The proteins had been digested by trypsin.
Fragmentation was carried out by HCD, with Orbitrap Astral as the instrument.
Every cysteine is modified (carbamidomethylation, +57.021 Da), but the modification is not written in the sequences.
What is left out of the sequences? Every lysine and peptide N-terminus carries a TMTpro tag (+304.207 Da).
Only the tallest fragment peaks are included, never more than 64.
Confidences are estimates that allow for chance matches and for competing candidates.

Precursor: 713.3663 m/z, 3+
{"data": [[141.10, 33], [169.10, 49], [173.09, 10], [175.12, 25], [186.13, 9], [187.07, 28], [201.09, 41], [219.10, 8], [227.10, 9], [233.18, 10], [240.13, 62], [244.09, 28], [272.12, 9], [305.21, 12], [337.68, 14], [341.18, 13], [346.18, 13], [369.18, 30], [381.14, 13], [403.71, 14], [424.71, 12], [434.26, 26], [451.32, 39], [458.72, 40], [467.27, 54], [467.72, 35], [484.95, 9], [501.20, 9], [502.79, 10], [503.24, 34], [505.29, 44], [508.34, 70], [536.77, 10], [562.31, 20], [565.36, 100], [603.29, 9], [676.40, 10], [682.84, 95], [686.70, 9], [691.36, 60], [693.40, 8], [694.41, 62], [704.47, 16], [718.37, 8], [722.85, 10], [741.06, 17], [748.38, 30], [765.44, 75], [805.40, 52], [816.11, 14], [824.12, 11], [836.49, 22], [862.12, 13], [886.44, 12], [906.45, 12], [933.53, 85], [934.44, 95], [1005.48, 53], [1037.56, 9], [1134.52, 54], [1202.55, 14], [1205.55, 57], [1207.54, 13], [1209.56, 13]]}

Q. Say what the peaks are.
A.
mz,ion
451.32,y1
508.34,y2
565.36,y3
694.41,y4
765.44,y5
836.49,y6
933.53,y7
467.27,y7²⁺
502.79,y8²⁺
434.26,b1
505.29,b2
562.31,b3
691.36,b4
748.38,b5
805.40,b6
934.44,b7
1005.48,b8
1134.52,b9
1205.55,b10
676.40,y4-H2O
906.45,a7
141.10,AP-CO internal
169.10,AP internal
173.09,EA-CO internal
187.07,GE internal
201.09,EA internal
240.13,APA internal
244.09,GEG internal
272.12,AEA internal
369.18,AEAP internal
305.21,intact tag

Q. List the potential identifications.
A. EAGEGGEAEAPAAEGGK (99%)

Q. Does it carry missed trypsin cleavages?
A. No missed cleavages.

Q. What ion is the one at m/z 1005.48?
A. That peak, m/z 1005.48, is b8: the first 8 residues (EAGEGGEA), charge 1+.

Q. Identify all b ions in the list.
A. b1, b2, b3, b4, b5, b6, b7, b8, b9 and b10.

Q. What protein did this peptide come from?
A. Myristoylated alanine-rich C-kinase substrate (MARCKS, P29966), residues 177 to 193.